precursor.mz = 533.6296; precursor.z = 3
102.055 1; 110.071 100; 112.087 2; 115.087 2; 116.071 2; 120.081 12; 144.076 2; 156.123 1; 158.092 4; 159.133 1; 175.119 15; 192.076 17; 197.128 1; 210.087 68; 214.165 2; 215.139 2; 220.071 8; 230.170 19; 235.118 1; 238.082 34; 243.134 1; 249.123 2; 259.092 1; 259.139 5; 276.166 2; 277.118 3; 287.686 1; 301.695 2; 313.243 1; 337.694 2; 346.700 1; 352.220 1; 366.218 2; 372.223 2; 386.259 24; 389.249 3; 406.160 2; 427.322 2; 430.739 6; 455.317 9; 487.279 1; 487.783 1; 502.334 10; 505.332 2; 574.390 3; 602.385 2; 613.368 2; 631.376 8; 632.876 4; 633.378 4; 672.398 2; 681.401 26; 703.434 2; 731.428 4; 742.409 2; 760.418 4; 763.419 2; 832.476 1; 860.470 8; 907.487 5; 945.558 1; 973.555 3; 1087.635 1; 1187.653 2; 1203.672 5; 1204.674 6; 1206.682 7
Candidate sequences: {"[+229.1629]-HPK[+100.0160]FEEILTR": 0.85}
Modifications: a TMT 6/10/11-plex tag on the N-terminus and succinylation on K3; Chemical formula: C70[13C]4H116N17[15N]O21; Theoretical neutral mass: 1597.8667 Da; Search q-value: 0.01; Protein match: Creatine kinase M-type (Ckm, P07310); Location: 305-314; Taxon: Mus musculus; Measured neutral mass: 1597.867 Da; Residues the ladder does not order: H1-K3
Interpreted peaks: y1 175.119, y2 276.166, y3 389.249, y4 502.334, y5 631.376, y6 760.418, y7 907.487, b3++ 346.700, y1-NH3 158.092, y2-NH3 259.139, y3-NH3 372.223, y5-H2O 613.368, y6-H2O 742.409, b3-H2O++ 337.694, internal-FEE 406.160, E immonium 102.055, H immonium 110.071, R-NH3 immonium 112.087, F immonium 120.081, tag ion 230.170

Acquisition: organism=Mus musculus. Experimental condition: strain: C57BL/6 background; material: tibialis anterior muscle; health: mixed: healthy and Duchenne muscular dystrophy models; multiplexed genotypes: wild type, mdx, mdx52 (3 mice each); fraction: IEF fraction 63. The enzyme used for digestion was trypsin. Spectra were recorded on Q Exactive using HCD fragmentation.